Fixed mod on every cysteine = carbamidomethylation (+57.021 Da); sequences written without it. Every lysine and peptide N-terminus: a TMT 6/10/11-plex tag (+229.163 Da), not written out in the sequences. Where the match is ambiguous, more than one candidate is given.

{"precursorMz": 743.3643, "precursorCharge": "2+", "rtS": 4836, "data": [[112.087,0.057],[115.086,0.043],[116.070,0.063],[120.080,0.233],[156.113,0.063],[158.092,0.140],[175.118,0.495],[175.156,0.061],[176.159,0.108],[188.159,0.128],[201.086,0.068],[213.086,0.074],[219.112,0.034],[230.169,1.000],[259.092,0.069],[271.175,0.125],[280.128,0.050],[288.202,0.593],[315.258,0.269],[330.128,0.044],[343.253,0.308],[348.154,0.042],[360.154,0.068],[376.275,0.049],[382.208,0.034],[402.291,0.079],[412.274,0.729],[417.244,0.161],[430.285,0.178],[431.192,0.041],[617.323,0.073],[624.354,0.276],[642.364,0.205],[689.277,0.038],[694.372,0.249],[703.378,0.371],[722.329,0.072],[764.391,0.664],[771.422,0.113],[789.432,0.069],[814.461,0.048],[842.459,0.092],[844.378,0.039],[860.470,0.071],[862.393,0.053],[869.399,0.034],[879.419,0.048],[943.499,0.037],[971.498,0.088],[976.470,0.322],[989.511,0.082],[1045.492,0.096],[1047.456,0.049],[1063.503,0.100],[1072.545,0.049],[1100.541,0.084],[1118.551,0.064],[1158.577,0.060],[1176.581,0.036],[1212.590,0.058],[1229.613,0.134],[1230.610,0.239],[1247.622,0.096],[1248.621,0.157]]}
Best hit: LS(ph)PDFAEELR, confident
Mods: phosphorylation on S2
Elemental formula: C60[13C]4H102N14[15N]O23P
Monoisotopic mass: 1484.7115 Da
Mass error: +1.7 ppm
Explained intensity: 71%
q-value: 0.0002
Precursor neutral mass: 1484.714 Da
Ions assigned: 112.09 -> R-NH3 immonium | 120.08 -> F immonium | 158.09 -> y1-NH3+ | 175.12 -> y1+ | 201.09 -> int(AE) | 213.09 -> int(PD) | 219.11 -> int(FA) | 230.17 -> intact tag | 259.09 -> int(EE) | 271.18 -> y2-NH3+ | 288.20 -> y2+ | 315.26 -> a1+ | 330.13 -> int(AEE) | 343.25 -> b1+ | 348.15 -> int(FAE) | 360.15 -> int(PDF) | 412.27 -> b2-H3PO4+ | 417.24 -> y3+ | 431.19 -> int(PDFA) | 617.32 -> y5+ | 624.35 -> b4-H3PO4+ | 689.28 -> int(PDFAEE) | 694.37 -> prec-H3PO4++ | 722.33 -> b4+ | 764.39 -> y6+ | 771.42 -> b5-H3PO4+ | 842.46 -> b6-H3PO4+ | 862.39 -> y7-NH3+ | 869.40 -> b5+ | 879.42 -> y7+ | 971.50 -> b7-H3PO4+ | 976.47 -> y8+ | 1045.49 -> y9-H3PO4+ | 1100.54 -> b8-H3PO4+

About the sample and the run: The sample was prepared from Homo sapiens. Sample conditions: strain: KKU-213; material: biliary tract cancer cells; extract: IMAC phosphopeptide enrichment. The digestion used trypsin. Acquired on Q Exactive.